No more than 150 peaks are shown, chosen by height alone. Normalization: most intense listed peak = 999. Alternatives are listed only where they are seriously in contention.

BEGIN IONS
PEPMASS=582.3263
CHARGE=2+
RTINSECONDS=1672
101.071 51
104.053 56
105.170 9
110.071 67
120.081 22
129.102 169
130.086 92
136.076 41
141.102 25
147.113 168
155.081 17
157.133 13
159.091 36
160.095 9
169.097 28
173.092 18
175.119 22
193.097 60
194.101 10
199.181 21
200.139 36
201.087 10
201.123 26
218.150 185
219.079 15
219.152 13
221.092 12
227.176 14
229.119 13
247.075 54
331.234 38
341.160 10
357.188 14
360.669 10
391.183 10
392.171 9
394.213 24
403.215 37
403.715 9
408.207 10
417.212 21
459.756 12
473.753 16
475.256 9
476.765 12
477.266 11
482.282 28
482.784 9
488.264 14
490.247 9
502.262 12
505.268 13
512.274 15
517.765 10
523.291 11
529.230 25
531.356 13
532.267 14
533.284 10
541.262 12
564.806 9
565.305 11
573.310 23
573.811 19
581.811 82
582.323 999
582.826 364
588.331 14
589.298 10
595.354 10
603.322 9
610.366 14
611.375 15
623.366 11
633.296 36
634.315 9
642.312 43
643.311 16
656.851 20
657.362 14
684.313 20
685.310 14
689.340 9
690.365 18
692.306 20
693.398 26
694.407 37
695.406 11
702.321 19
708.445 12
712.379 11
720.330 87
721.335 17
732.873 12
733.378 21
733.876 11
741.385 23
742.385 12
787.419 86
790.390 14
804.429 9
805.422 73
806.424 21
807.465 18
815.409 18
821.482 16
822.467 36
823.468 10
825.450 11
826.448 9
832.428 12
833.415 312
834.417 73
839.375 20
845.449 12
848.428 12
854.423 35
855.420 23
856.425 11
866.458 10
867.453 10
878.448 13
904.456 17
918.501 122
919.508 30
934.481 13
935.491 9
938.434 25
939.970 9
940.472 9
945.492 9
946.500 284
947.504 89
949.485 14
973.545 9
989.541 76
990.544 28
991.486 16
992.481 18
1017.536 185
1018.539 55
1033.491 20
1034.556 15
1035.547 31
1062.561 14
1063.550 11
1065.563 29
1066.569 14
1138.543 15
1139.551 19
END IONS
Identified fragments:
* 582.323 = p^2
* 582.826 = p^2 isotope
* 833.415 = b7
* 946.500 = b8
* 1017.536 = b9
* 218.150 = y2
* 129.102 = y1-H2O
* 147.113 = y1
* 918.501 = a8
* 130.086 = y1-NH3
* 947.504 = b8 isotope
* 720.330 = b6
* 989.541 = a9
* 805.422 = a7
* 834.417 = b7 isotope
* 1018.539 = b9 isotope
* 331.234 = y3
* 200.139 = y2-H2O
* 633.296 = b5
* 919.508 = a8 isotope
* 482.282 = y8^2
* 990.544 = a9 isotope
* 201.123 = y2-NH3
* 120.081 = imm(F)
* 199.181 = int. LL-CO
* 417.212 = b7^2
* 806.424 = a7 isotope
* 702.321 = b6-H2O
* 173.092 = a2
* 807.465 = y7
* 815.409 = b7-H2O
* 721.335 = b6 isotope
* 473.753 = b8^2
* 227.176 = int. LL
* 357.188 = b3
* 531.356 = y5
* 219.152 = y2 isotope
* 408.207 = b7-H2O^2
* 360.669 = b6^2
* 201.087 = b2
* 482.784 = y8^2 isotope
Candidate: AERFESLLAK (almost certain, 99%)
Modifications: none
Molecular formula: C52H86N14O16
Theoretical neutral mass: 1162.6346 Da
Explained intensity: 65%
Protein: Methylmalonyl-CoA mutase (Amuc_1984, B2UNS9)
Species: Akkermansia muciniphila
Measured neutral mass: 1162.638 Da
Specificity: one end was not made by the enzyme
Order taken from the database: A1-E2, F4-E5

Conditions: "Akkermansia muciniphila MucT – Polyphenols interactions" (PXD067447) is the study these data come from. Sample from Akkermansia muciniphila ATCC BAA-835. Sample conditions: strain: MucT (ATCC BAA-835); material: cells; medium: basal medium; treatment: vehicle control; time: 12 h. Digest: trypsin. The instrument was Orbitrap Exploris 480, and the fragmentation method was HCD.